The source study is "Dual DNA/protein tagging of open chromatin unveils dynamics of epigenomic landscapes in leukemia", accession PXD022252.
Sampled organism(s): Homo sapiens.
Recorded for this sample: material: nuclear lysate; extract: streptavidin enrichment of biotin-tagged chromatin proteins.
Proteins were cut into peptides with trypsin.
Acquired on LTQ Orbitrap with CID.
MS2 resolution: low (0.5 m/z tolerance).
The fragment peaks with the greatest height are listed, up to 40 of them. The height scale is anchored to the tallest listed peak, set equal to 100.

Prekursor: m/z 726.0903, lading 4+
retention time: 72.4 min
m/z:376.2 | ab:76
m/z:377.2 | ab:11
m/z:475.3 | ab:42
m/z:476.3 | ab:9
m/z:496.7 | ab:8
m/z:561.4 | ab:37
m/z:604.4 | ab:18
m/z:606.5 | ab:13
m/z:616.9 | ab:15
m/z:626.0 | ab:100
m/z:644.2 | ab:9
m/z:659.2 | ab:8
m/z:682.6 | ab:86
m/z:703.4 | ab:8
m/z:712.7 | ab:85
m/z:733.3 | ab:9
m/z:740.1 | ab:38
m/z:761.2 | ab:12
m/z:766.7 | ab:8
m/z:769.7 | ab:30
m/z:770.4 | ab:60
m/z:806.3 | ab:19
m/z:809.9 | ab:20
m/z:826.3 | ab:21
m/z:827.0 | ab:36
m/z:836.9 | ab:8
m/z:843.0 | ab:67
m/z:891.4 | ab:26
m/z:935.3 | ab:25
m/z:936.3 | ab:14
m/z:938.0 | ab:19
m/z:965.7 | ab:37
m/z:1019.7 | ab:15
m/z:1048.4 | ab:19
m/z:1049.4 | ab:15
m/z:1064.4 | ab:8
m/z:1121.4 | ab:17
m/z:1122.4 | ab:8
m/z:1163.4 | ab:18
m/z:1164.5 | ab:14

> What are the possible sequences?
{"[TMT6plex]-EGNEM[Oxidation]EGEELDPLDAYMEEVK[TMT6plex]": "near certain, 99%"}

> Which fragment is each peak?
376.2 is y1; 377.2 is y1 iso1; 475.3 is y2; 476.3 is y2 iso1; 496.7 is b7++; 561.4 is b8++; 604.4 is y3; 659.2 is b4; 682.6 is b10++; 703.4 is y10-H2O++; 712.7 is y10++; 733.3 is y4; 740.1 is b11++; 769.7 is y11++; 806.3 is b5; 826.3 is y12++; 891.4 is y13++; 935.3 is b6; 936.3 is b6 iso1; 938.0 is b15++; 1019.7 is b16++; 1048.4 is y16++; 1121.4 is b8; 1122.4 is b8 iso1

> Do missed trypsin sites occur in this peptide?
No missed sites.

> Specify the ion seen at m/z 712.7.
The peak at m/z 712.7 belongs to y10++, i.e. the last 10 residues (PLDAYMEEVK), charge 2+.

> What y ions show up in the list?
y1, y2, y3, y4, y10, y11, y12, y13 and y16.